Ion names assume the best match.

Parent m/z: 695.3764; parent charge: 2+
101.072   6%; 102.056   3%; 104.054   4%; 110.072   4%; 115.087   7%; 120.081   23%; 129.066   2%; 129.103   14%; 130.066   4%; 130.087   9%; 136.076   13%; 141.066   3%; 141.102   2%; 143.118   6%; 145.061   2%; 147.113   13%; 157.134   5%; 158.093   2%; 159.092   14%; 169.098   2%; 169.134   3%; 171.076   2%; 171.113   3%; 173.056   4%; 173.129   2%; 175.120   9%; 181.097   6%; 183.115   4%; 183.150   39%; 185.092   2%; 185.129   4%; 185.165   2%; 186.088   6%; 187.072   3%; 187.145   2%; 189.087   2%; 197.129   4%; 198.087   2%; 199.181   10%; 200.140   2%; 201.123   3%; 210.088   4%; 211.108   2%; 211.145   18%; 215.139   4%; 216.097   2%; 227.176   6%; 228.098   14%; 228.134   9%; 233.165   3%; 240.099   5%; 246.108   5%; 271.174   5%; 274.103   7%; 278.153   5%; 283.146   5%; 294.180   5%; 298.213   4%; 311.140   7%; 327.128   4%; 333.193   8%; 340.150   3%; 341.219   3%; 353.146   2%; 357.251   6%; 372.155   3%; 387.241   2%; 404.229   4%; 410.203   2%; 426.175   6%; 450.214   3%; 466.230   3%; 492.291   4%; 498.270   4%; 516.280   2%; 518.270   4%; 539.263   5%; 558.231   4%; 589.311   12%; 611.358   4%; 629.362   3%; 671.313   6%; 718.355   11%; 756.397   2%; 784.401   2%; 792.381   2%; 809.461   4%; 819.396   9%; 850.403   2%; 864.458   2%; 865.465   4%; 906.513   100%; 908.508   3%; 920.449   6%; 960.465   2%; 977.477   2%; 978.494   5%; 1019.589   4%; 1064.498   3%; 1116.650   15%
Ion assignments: 906.513 (y8), 120.081 (immonium F), 1116.650 (y10), 129.103 (y1-H2O), 147.113 (y1), 130.087 (y1-NH3), 274.103 (b3), 278.153 (y2), 246.108 (a3), 104.054 (immonium M), 173.056 (b2), 492.291 (y4), 1019.589 (y9), 809.461 (y7), 629.362 (int. PIGFTI), 466.230 (b5-H2O), 516.280 (int. PIGFT), 353.146 (b4-H2O), 145.061 (a2)
Top hit: DGTPLPIGFTIMK (firm, 99%)
Modified residues: none
Molecular formula: C64H104N14O18S
Matched intensity: 35%
Cleavages seen: 8 of 12
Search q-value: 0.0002
Precursor neutral mass: 1388.738 Da

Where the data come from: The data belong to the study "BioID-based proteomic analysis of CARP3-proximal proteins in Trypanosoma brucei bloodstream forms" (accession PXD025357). Sample species: Trypanosoma brucei. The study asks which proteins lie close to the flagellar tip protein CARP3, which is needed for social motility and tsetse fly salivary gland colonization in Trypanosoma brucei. Experimental condition: material: cells; time: bloodstream form. Peptides were produced with trypsin as the protease. MS/MS acquired on Q Exactive. Multiply charged fragments may be listed at their singly charged m/z, since the data were charge-deconvoluted.